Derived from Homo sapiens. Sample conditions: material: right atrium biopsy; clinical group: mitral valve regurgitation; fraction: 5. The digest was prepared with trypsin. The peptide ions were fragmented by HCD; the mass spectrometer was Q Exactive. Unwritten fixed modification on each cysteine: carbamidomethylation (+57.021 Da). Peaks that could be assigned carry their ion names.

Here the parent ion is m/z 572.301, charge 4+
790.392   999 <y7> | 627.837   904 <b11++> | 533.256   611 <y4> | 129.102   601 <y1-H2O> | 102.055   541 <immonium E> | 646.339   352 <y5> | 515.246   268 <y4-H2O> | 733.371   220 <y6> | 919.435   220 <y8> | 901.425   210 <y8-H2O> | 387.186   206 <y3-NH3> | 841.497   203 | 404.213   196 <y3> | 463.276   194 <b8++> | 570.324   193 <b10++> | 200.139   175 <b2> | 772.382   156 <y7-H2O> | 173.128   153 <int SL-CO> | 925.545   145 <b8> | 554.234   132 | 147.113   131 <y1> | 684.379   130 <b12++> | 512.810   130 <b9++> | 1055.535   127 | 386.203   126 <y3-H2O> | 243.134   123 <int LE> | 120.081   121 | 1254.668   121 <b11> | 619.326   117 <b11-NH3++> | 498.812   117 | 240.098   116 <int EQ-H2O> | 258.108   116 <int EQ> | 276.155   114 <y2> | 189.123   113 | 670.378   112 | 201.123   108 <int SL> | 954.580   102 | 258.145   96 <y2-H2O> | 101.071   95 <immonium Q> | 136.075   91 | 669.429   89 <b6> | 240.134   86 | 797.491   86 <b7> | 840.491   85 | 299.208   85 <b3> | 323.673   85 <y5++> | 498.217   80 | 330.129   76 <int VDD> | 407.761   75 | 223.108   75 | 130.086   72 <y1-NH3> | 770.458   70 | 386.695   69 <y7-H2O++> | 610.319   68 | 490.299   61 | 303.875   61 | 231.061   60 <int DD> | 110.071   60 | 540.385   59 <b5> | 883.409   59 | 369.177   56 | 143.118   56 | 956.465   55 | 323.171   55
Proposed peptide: AKVKLEQQVDDLEGSLEQEK
Confidence: 99%
Modified residues: none; Molecular formula: C97H164N26O37; Theoretical neutral mass: 2285.1751 Da; Backbone bonds with an ion: 17 of 19; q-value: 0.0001; Protein match: Myosin-7 (MYH7, P12883); Organism: Homo sapiens; Order not shown by the fragments: A1-K2, K4-L5